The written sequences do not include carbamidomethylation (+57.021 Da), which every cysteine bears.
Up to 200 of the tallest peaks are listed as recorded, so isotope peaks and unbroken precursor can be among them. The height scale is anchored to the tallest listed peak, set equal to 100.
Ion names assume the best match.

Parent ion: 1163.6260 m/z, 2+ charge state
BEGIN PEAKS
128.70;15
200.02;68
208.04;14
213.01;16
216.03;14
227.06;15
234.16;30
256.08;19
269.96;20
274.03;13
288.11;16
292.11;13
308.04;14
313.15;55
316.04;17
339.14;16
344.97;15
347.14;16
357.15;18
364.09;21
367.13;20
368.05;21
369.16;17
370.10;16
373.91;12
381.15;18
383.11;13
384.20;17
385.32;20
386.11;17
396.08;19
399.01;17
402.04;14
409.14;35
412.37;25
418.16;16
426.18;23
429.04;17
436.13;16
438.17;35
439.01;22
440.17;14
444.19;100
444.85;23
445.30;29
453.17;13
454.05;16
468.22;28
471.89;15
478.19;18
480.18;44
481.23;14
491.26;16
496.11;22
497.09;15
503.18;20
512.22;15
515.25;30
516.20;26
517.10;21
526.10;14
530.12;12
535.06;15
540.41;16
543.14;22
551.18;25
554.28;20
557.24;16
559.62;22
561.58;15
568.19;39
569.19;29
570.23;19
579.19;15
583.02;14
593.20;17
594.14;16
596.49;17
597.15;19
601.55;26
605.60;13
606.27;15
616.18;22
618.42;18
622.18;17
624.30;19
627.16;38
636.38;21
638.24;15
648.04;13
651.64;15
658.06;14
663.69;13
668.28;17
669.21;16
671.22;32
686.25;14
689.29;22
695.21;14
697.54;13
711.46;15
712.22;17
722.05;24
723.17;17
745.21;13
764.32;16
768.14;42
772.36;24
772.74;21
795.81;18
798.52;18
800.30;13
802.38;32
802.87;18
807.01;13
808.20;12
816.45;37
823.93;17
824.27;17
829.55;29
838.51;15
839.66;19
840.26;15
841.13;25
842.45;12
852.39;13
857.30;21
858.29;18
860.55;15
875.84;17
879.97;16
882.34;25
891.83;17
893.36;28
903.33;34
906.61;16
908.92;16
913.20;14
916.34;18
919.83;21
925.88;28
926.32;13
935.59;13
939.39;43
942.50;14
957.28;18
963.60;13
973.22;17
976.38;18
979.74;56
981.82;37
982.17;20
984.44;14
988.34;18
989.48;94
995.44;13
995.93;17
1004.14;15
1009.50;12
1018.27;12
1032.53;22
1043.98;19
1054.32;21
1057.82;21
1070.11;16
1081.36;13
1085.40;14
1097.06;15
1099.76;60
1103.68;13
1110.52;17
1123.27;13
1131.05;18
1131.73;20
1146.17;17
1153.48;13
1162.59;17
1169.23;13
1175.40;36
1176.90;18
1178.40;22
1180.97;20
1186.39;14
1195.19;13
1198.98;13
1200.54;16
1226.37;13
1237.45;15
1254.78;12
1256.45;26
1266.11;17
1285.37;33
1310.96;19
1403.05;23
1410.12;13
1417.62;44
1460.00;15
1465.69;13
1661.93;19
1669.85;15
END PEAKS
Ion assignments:
- y2 +SK, 234.16
- y3 +L, 347.14
- y4 +P, 444.19
- y5 +A, 515.25
- y7 +SS, 689.29
- y8 +L, 802.38
- y9 +N, 916.34
- y14, 1417.62
- b2 +AQ, 200.02
- b3 +L, 313.15
- b4 +L, 426.18
- b6 +AA, 568.19
- y2-18, 216.03
- y12-18, 1200.54
- b4-17, 409.14
- b5-17, 480.18
- b6-17, 551.18
- b5-17 M+1, 481.23
Matches:
#1 AQLLAAVIEAQGMNNLSSAPLSK | 0.99
Elemental formula: C100H172N28O33S | Monoisotopic mass: 2325.2362 Da | Explained intensity: 15% | Bonds covered: 12 of 22 | From protein: Rho termination factor-like (Tery_0018, Q11AD2) | Species: Trichodesmium erythraeum | Measured neutral mass: 2325.237 Da | Order not fixed by the main ion series: A1-Q2, V7-E9, A10-N14, S22-K23

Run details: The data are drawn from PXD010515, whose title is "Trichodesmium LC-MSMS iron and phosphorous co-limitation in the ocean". Sample source (organism): Trichodesmium erythraeum IMS101. Sample details: strain: IMS101. Proteins were digested with trypsin. Instrument for these spectra: Orbitrap Fusion. Expect fragment mass errors of up to 0.5 m/z.